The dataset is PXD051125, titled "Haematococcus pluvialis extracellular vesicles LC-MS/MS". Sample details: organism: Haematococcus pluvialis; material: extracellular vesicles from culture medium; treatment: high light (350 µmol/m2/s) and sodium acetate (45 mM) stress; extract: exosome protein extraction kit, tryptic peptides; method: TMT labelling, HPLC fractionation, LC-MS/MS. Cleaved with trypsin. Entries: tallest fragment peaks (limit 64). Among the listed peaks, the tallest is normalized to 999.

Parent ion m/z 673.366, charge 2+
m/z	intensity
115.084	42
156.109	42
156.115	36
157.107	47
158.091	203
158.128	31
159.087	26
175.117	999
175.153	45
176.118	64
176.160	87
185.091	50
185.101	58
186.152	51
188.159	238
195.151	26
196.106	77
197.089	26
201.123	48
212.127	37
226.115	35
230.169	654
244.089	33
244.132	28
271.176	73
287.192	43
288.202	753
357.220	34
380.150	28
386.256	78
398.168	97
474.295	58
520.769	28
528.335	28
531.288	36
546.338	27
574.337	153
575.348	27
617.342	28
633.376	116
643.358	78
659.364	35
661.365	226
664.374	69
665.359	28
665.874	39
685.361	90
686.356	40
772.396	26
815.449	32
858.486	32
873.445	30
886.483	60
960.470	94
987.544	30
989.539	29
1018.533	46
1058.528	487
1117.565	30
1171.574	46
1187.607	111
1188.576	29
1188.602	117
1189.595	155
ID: [TMT6plex]-GVSTSPGAGDIR
Estimated probability: 0.99
Modified residues: a TMT 6/10/11-plex tag on the N-terminus | Calculated monoisotopic mass: 1344.7200 Da | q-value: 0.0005 | Protein: Uncharacterized protein (HaLaN_16409, A0A699ZTZ5) | Position in protein: 466-477
Assigned peaks: [(157.11, "y(1)-H2O"), (158.09, "y(1)-NH3"), (175.12, "y(1)"), (185.09, "internal SP"), (230.17, "tag ion"), (271.18, "y(2)-NH3"), (287.19, "b(1)"), (288.20, "y(2)"), (386.26, "b(2)"), (398.17, "internal PGAGD"), (531.29, "y(5)"), (574.34, "b(4)"), (633.38, "a(5)"), (643.36, "b(5)-H2O"), (661.37, "b(5)"), (664.37, "p-H2O 2+"), (685.36, "y(7)"), (772.40, "y(8)"), (815.45, "b(7)"), (858.49, "a(8)"), (873.45, "y(9)"), (886.48, "b(8)"), (960.47, "y(10)"), (1058.53, "b(10)")]